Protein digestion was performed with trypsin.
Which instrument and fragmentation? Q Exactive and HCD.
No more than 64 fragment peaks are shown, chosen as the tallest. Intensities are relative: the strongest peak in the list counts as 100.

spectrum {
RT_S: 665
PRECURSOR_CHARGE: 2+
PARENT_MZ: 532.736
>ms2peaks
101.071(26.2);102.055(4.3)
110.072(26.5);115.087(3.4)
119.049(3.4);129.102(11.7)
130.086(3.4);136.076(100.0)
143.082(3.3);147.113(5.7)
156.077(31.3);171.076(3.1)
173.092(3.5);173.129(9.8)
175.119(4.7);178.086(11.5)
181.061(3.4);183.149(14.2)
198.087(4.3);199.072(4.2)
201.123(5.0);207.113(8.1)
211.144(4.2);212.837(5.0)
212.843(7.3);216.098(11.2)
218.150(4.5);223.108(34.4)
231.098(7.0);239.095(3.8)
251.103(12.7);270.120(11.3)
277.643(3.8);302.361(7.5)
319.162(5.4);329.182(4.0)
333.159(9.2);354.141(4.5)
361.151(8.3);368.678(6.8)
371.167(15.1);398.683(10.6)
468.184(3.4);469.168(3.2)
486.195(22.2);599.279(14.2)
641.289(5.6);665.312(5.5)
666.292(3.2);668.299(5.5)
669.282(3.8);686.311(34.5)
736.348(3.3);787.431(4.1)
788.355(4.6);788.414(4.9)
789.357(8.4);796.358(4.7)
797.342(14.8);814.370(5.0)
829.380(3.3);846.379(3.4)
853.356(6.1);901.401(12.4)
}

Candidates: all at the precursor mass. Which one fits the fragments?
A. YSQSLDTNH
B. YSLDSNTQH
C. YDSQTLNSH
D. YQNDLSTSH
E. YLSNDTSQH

Chosen: A (YSQSLDTNH). Matches (b and y ions) = 9 for A, 4 for B, 2 for C, 3 for D and 3 for E.

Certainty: 0.99
Fragment assignments:
m/z 136.076: Y immonium
m/z 686.311: y6
m/z 223.108: a2
m/z 156.077: y1
m/z 110.072: H immonium
m/z 101.071: Q immonium
m/z 486.195: y4
m/z 371.167: y3
m/z 797.342: y7-NH3
m/z 599.279: y5
m/z 251.103: b2
m/z 901.401: y8
m/z 270.120: y2
m/z 216.098: SQ internal
m/z 398.683: y7-H2O++
m/z 173.129: SL-CO internal
m/z 361.151: b3-H2O
m/z 668.299: y6-H2O
m/z 201.123: SL internal
m/z 814.370: y7
m/z 796.358: y7-H2O
m/z 354.141: y3-NH3
m/z 198.087: SQ-H2O internal
m/z 329.182: QSL internal
m/z 669.282: y6-NH3
m/z 468.184: y4-H2O
m/z 469.168: y4-NH3